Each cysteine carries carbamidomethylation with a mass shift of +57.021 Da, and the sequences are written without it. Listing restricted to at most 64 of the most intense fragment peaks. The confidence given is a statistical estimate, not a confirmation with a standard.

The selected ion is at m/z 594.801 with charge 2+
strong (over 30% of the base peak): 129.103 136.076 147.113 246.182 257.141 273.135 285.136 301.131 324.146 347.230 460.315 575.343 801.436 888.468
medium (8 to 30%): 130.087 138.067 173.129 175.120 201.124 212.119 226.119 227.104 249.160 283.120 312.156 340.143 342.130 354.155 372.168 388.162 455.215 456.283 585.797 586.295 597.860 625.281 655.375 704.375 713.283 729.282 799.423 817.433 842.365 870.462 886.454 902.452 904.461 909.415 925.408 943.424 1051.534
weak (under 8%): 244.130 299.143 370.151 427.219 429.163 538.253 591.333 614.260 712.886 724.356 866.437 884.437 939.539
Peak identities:
  129.103 y_1-18
  130.087 y_1-17
  147.113 y_1
  173.129 int TV-28
  201.124 int TV
  246.182 y_2
  257.141 a_2
  285.136 b_2
  347.230 y_3
  354.155 b_3-18
  372.168 b_3
  460.315 y_4
  575.343 y_5
  585.797 p-18(2+)
  586.295 p-18(2+)+i
  614.260 b_5
  729.282 b_6
  799.423 y_7-18
  817.433 y_7
  842.365 b_7
  886.454 y_8-18
  904.461 y_8
  925.408 b_8-18
  943.424 b_8
  1051.534 y_9
Proposed peptide: HFSP[+15.9949]EDLTVK - tentative, 60% / something else - tentative, 40%
Measured neutral mass: 1187.587 Da

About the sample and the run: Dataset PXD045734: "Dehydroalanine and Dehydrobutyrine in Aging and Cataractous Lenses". Sample species: Homo sapiens. The sample: material: lens fiber cells; extract: urea-insoluble fraction; lens region: outer nucleus. The protease here was trypsin. Tandem mass spectra were obtained on Q Exactive by means of HCD fragmentation.